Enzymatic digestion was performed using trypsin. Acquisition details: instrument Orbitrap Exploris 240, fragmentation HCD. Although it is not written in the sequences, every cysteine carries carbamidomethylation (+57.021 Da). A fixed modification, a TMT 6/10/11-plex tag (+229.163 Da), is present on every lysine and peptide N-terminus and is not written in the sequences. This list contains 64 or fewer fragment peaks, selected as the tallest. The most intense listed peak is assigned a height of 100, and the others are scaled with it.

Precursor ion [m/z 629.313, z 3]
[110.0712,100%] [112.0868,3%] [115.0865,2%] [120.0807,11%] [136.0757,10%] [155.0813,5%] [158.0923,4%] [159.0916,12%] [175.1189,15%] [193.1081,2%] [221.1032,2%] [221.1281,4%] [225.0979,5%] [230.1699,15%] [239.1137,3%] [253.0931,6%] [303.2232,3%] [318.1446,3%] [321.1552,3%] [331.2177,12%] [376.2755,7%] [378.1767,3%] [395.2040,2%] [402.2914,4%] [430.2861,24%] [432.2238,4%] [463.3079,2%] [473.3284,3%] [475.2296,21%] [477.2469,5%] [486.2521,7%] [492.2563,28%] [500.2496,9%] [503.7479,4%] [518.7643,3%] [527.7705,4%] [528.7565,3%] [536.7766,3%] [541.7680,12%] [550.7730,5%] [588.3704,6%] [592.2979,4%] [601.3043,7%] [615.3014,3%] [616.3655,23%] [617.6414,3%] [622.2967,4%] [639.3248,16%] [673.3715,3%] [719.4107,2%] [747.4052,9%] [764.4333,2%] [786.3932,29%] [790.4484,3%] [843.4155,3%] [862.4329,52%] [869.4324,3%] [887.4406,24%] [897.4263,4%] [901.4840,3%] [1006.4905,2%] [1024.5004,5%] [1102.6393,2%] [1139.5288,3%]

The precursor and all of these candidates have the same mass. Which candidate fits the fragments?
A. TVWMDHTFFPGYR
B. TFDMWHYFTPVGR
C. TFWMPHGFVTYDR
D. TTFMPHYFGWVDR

Option A, TVWMDHTFFPGYR.

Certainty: 0.99
Matched peaks:
immonium H	110.0712
immonium R-NH3	112.0868
immonium F	120.0807
immonium Y	136.0757
int(PG)	155.0813
y1-NH3	158.0923
immonium W	159.0916
y1	175.1189
int(HT-H2O)	221.1032
int(DH-CO)	225.0979
cleaved tag	230.1699
int(HT)	239.1137
int(DH)	253.0931
a1	303.2232
int(PGY)	318.1446
y2-NH3	321.1552
b1	331.2177
y3-NH3	378.1767
y3	395.2040
a2	402.2914
b2	430.2861
y4-NH3	475.2296
y4	492.2563
b6^2	500.2496
y8-H2O^2	503.7479
b7-H2O^2	541.7680
b7^2	550.7730
a3	588.3704
b8-H2O^2	615.3014
b3	616.3655
y5-NH3	622.2967
y5	639.3248
a4	719.4107
b4	747.4052
y6	786.3932
b5	862.4329
y7-H2O	869.4324
y7	887.4406
y8-H2O	1006.4905
y8	1024.5004
y9	1139.5288